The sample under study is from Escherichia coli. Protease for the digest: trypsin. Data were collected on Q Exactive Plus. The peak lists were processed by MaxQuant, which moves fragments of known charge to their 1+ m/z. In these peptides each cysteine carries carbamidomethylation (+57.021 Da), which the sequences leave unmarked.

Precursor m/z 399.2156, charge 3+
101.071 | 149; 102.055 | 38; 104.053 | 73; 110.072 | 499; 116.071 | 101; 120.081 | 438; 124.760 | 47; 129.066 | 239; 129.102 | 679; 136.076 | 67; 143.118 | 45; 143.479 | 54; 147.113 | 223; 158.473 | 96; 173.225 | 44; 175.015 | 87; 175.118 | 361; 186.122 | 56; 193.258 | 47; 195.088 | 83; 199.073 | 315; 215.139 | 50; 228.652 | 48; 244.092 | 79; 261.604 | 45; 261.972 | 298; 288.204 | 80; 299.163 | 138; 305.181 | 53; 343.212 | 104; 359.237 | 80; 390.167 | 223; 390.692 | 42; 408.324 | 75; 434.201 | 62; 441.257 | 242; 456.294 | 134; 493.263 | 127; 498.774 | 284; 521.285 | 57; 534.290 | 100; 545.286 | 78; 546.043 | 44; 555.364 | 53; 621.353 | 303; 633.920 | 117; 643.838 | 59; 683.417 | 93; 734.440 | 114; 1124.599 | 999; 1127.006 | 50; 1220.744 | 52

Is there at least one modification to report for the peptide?
None to report.

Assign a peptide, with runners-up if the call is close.
AGADFIKTSTGK (confident, 99%)

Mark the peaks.
101.071	a2
120.081	Imm-F
129.066	b2
129.102	y1-H2O
147.113	y1
186.122	y2-H2O
244.092	int(GAD)
305.181	y3
441.257	y8^2+
493.263	y5
498.774	y9^2+
534.290	y10^2+
621.353	y6
734.440	y7
1124.599	y11

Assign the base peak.
For m/z 1124.599, the assignment is y11: the last 11 residues (GADFIKTSTGK), charge 1+.